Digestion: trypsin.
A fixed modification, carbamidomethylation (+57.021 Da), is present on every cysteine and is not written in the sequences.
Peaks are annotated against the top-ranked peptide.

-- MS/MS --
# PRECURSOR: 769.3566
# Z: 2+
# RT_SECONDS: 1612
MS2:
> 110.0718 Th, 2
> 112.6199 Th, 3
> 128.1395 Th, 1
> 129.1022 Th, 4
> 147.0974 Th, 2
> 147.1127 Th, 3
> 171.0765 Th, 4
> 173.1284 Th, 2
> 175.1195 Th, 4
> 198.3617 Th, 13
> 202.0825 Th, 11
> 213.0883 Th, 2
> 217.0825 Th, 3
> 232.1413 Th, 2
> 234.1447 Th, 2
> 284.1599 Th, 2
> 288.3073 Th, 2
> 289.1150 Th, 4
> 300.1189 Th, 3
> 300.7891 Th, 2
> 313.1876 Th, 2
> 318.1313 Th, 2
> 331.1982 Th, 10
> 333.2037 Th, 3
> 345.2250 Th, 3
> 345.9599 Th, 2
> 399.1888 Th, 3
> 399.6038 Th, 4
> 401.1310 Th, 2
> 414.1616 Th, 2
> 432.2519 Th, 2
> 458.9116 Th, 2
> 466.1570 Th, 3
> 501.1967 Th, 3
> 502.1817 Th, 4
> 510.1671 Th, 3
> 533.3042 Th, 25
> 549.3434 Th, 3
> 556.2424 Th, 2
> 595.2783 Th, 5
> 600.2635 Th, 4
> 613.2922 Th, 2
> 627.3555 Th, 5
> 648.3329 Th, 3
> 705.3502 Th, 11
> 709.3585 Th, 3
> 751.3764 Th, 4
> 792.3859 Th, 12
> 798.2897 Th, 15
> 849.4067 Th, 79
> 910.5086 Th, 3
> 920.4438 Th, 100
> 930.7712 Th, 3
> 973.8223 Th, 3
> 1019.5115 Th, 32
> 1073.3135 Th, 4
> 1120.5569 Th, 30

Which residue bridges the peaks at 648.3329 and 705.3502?
Delta = 57.0173; match: glycine (G) (residue mass 57.0215).

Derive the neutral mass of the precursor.
M = (m/z − 1.00728) × 2 = 1536.699 Da.

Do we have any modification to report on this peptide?
None to report.

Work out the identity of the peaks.
y1+ +R	175.1195
y2+ +G	232.1413
y3+ +I	345.2250
y5+ +TS	533.3042
y6+ +D	648.3329
y7+ +G	705.3502
y8+ +S	792.3859
y9+ +G	849.4067
y10+ +A	920.4438
y11+ +V	1019.5115
y12+ +T	1120.5569
b2+ +SN	202.0825
b3+ +S	289.1150
b4-NH3+	401.1310
b5-H2O+	501.1967
b5-NH3+	502.1817
b6-H2O+	600.2635
internal-SE	217.0825
internal-SET-H2O	300.1189
internal-SET	318.1313

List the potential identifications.
SNSETVAGSGDTSIGR [near certain, 99%]

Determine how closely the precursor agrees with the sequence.
The error is -1.9 ppm, given a calculated m/z of 769.3581.